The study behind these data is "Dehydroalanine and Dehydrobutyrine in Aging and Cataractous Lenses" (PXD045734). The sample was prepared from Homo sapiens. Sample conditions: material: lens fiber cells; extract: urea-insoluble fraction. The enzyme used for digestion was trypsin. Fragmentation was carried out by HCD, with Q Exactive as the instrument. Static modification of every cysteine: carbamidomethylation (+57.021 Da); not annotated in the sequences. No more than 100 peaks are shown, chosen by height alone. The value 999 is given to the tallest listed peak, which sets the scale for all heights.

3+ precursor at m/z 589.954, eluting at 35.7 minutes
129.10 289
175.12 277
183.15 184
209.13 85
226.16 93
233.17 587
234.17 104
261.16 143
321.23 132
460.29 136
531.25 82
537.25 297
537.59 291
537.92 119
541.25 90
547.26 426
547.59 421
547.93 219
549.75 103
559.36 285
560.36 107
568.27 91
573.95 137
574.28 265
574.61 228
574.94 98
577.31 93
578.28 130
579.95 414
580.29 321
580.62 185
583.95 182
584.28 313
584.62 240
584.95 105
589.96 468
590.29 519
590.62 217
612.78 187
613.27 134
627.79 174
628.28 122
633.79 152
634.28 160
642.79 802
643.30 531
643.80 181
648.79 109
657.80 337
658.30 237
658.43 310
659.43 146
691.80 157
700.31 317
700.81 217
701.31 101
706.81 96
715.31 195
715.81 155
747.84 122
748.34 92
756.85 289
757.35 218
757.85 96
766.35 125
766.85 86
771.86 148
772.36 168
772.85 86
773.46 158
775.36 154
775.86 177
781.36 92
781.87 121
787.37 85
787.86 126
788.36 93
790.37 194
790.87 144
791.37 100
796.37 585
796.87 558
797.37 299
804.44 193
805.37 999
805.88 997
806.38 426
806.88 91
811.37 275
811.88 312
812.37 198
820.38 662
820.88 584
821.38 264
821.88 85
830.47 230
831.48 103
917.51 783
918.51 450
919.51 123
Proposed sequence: not identified
Measured neutral mass: 1766.840 Da